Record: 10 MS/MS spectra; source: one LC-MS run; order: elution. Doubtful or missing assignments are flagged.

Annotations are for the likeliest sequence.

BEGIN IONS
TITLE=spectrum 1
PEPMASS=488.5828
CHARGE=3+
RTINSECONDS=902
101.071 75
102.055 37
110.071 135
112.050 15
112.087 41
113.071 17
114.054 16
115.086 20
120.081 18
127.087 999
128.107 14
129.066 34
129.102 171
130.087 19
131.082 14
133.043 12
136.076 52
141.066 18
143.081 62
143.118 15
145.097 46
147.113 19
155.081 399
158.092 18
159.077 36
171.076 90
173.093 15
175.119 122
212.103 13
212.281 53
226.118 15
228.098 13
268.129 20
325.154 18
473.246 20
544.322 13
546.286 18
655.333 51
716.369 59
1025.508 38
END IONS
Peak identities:
112.087 → immonium R-NH3
127.087 → a2
143.081 → P(ox)G-CO internal
155.081 → b2
158.092 → y1-NH3
171.076 → P(ox)G internal
175.119 → y1
268.129 → b3
325.154 → b4
655.333 → y13^2+
716.369 → y7
1025.508 → y10-NH3
Candidates, best first:
1. GPP(ox)GPP(ox)GRP(ox)GNSGIR	35%

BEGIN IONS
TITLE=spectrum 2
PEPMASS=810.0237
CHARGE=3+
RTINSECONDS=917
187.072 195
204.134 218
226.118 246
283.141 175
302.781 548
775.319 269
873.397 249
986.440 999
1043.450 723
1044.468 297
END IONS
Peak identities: nothing assigned
Candidates, best first: not identified

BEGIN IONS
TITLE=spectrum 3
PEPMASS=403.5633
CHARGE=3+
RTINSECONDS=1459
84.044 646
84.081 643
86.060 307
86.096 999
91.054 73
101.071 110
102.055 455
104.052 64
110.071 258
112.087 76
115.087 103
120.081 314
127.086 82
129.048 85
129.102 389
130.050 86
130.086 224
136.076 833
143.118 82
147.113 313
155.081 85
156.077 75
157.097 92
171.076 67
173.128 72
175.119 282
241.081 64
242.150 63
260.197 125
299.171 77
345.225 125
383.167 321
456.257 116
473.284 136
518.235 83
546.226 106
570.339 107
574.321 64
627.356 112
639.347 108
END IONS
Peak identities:
84.044 → immonium Q-NH3
84.081 → immonium K-NH3
86.096 → immonium L/I
101.071 → immonium Q
112.087 → immonium R-NH3
171.076 → b2
175.119 → y1
299.171 → b3
345.225 → y3
456.257 → y4-NH3
473.284 → y4
570.339 → y5
627.356 → y6
639.347 → b7
Candidates, best first:
1. GP(ox)KGLP(ox)GPQGLR	70%

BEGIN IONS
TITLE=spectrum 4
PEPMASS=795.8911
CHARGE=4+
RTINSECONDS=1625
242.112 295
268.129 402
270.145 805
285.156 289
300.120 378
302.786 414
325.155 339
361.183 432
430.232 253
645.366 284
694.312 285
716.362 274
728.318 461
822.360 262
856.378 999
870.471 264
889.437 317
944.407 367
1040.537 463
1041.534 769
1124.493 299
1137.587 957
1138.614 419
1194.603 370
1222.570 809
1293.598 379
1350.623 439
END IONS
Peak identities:
242.112 → b3
268.129 → GPP(ox) internal
270.145 → P(ox)GV internal
285.156 → QGV internal
361.183 → y3
645.366 → y6
856.378 → b10
870.471 → y8
1040.537 → y10
1137.587 → y11
1194.603 → y12
1222.570 → b14
1293.598 → b15
1350.623 → b16
Candidates, best first:
1. GAP(ox)GEKGEGGPP(ox)GVAGPP(ox)GGSGPAGPP(ox)GPQGVKGER	30%

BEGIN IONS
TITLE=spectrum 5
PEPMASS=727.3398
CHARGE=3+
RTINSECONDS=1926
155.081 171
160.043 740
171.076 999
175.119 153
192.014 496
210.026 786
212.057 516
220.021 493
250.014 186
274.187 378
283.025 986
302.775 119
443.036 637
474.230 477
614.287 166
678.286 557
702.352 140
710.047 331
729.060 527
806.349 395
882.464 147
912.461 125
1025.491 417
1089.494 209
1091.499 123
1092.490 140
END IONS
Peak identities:
175.119 → y1
474.230 → y4
614.287 → y6-CH4SO
678.286 → y6
806.349 → y7
1089.494 → y10
1091.499 → b14
Candidates, best first:
1. GAAGPP(ox)GPP(ox)GAAGTP(ox)GLQGM(ox)P(ox)GER	30%

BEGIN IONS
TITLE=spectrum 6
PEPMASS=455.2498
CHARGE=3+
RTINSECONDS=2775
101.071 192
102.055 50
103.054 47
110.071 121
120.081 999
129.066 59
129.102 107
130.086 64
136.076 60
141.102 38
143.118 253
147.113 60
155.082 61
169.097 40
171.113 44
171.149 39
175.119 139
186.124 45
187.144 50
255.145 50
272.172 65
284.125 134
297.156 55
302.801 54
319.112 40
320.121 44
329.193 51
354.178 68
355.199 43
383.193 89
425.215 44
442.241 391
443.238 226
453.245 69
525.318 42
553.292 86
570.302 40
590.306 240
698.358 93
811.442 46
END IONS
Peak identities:
101.071 → immonium Q
102.055 → immonium E
143.118 → a2
171.113 → b2
175.119 → y1
255.145 → y2-NH3
272.172 → y2
284.125 → PGE internal
329.193 → y3
383.193 → PGEV internal
425.215 → y4-NH3
442.241 → y4
570.302 → y5
698.358 → y7
811.442 → y8
Candidates, best first:
1. GLPGEVLGAQP(ox)GPR	90%

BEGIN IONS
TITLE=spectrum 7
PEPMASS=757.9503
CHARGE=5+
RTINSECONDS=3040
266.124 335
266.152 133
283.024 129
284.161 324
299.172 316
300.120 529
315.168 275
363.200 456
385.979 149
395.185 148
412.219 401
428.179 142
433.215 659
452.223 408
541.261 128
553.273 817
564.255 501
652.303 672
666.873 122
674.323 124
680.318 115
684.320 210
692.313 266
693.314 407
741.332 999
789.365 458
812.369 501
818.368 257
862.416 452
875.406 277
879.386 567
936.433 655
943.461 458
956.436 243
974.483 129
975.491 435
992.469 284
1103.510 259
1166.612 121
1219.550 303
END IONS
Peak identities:
266.124 → b2
284.161 → PSV internal
300.120 → PSD internal
315.168 → SVQ internal
363.200 → y3
395.185 → b7^2+
412.219 → PSVQ internal
428.179 → QPSD internal
652.303 → b6
674.323 → b12^2+
693.314 → y6
789.365 → b7
812.369 → y7-H2O
879.386 → b17-NH3^2+
936.433 → b8
943.461 → y8
Candidates, best first:
1. HQGSELHFPSVQPSDAGVYIC(cam)TC(cam)RNLHQSN(deam)TSR selected as M+2	80%
2. HQGSELHFPSVQPSDAGVYIC(cam)TC(cam)RNLHQ(deam)SNTSR selected as M+2	5%

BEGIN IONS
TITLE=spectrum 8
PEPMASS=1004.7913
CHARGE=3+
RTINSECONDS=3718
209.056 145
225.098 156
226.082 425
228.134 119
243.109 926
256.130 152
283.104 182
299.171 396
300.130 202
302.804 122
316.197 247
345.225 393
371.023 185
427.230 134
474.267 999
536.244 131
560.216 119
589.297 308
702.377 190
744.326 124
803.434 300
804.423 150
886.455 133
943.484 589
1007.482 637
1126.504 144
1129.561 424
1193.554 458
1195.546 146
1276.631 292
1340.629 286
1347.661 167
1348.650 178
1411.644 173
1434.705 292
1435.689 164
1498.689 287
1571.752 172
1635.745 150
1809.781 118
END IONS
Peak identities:
225.098 → HS internal
228.134 → IN internal
243.109 → NQ internal
299.171 → b3
300.130 → NQG internal
345.225 → y3
427.230 → b4
474.267 → y4
589.297 → y5
702.377 → y6
744.326 → b7-NH3
943.484 → y9-CH4SO
1007.482 → y9
1129.561 → y10-CH4SO
1193.554 → y10
1276.631 → y11-CH4SO
1340.629 → y11
1347.661 → y12-CH4SO
1434.705 → y13-CH4SO
1498.689 → y13
1571.752 → y14-CH4SO
1635.745 → y14
Candidates, best first:
1. AINQGNYGWQAGN(deam)HSAFWGM(ox)TLDEGIR selected as M+2	40%
2. AINQGN(deam)YGWQAGNHSAFWGM(ox)TLDEGIR selected as M+2	30%
3. AINQGNYGWQ(deam)AGNHSAFWGM(ox)TLDEGIR selected as M+2	15%
4. AINQGNYGWQAGNHSAFWGM(ox)TLDEGIR selected as M+3	5%
Either deamidation, or the instrument picked a heavier isotope.

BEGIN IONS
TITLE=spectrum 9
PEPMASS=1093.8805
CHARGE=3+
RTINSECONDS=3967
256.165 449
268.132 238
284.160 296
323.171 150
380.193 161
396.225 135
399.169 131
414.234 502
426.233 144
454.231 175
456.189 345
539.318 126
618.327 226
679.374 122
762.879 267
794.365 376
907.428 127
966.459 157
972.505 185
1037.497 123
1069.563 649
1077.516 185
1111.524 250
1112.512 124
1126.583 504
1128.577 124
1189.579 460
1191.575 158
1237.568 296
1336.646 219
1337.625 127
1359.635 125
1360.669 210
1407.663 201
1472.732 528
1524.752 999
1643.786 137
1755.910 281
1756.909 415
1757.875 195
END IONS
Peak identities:
284.160 → y3-NH3
396.225 → b5
399.169 → P(ox)GPM internal
414.234 → y4
454.231 → P(ox)GLP(ox)G internal
456.189 → P(ox)GPMG internal
618.327 → y6
679.374 → b8
762.879 → y16^2+
972.505 → y10
1069.563 → y11
1126.583 → y12
1189.579 → b14
1359.635 → b16
1472.732 → b17
1524.752 → y16
1755.910 → b20
1756.909 → b20 13C
Candidates, best first:
1. GPIGAP(ox)GIGGP(ox)PGEP(ox)GLP(ox)GIP(ox)GPMGPP(ox)GAIGFP(ox)GPK	35%

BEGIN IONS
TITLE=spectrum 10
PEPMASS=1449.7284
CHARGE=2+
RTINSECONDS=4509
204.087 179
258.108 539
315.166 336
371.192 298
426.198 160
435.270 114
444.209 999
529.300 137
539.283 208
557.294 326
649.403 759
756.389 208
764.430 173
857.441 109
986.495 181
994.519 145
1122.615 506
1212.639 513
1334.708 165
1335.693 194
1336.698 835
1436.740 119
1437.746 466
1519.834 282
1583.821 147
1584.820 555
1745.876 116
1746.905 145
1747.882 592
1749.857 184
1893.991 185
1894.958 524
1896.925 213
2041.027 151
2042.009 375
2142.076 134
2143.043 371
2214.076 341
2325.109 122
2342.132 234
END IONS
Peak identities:
315.166 → b3
371.192 → QEI internal
426.198 → b4-H2O
435.270 → y3
444.209 → b4
529.300 → a5
539.283 → b5-H2O
557.294 → b5
649.403 → y5
756.389 → b7
764.430 → y6
857.441 → b8
986.495 → b9-H2O
994.519 → y8
1122.615 → y9
1745.876 → y14
Candidates, best first:
1. SVQEIQATFFYFTPN(deam)KTEDTIFLR selected as M+2	90%

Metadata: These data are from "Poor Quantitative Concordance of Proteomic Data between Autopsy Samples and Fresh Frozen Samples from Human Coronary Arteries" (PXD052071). The biological material was derived from Homo sapiens. The sample: material: left anterior descending coronary artery, distal segment. Digestion of the proteins employed trypsin. These are HCD spectra acquired on Q Exactive HF.